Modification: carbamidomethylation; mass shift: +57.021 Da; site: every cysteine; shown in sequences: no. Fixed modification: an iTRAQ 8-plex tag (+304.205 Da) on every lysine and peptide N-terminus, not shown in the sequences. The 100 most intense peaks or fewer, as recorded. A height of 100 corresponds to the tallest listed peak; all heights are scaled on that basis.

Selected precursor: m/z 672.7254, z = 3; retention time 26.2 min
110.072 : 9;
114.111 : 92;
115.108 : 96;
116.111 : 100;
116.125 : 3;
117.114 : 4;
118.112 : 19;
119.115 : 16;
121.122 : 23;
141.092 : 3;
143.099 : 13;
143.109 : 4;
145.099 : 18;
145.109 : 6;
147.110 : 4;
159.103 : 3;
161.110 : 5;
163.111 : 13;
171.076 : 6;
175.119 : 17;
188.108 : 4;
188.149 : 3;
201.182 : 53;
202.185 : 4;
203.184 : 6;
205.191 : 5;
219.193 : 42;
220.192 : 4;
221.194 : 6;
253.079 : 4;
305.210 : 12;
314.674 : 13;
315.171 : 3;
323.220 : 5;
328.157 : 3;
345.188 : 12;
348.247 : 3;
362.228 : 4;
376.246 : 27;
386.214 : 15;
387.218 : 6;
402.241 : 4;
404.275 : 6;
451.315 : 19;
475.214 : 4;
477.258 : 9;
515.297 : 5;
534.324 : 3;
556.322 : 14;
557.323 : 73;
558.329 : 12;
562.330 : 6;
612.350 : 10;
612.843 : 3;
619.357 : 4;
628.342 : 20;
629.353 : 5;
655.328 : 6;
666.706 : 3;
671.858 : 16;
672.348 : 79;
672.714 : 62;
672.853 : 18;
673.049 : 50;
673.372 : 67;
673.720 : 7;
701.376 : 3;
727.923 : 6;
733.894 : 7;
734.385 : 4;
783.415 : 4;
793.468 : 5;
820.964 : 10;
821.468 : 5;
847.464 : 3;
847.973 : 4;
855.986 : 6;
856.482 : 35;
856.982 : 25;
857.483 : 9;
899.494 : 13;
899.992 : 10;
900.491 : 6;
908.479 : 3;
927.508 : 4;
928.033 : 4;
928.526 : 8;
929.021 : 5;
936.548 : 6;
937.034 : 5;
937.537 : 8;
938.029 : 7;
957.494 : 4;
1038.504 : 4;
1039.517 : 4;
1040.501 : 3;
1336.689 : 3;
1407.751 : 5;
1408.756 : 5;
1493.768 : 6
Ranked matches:
#1 AWGGKDENVK - strong
Modified residues: only the fixed ones
Chemical formula: C69[13C]21H146N23[15N]3O25
Monoisotopic mass: 2015.1568 Da
Precursor error: -1.2 ppm
Share of listed intensity explained: 33%
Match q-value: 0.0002
Precursor neutral mass: 2015.154 Da
Order not fixed by the main ion series: G4-K5, E7-N8
Peaks accounted for:
451.315  y(1)
793.468  y(4)
908.479  y(5)
727.923  y(8)^2
820.964  y(9)^2
376.246  b(1)
562.330  b(2)
619.357  b(3)
612.350  b(6)^2
733.894  b(8)^2
783.415  b(9)^2
348.247  a(1)
534.324  a(2)
305.210  intact tag
114.111  tag reporter
115.108  tag reporter
116.111  tag reporter
117.114  tag reporter
118.112  tag reporter
119.115  tag reporter
121.122  tag reporter
821.468  y(9)^2 iso1

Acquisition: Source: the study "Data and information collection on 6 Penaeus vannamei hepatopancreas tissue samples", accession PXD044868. The biological source of the sample is Penaeus vannamei. The sample: material: hepatopancreas; treatment: white spot syndrome virus infection; time: 12 h post infection. Enzymatic digestion was performed using trypsin. The spectra were recorded on Q Exactive HF.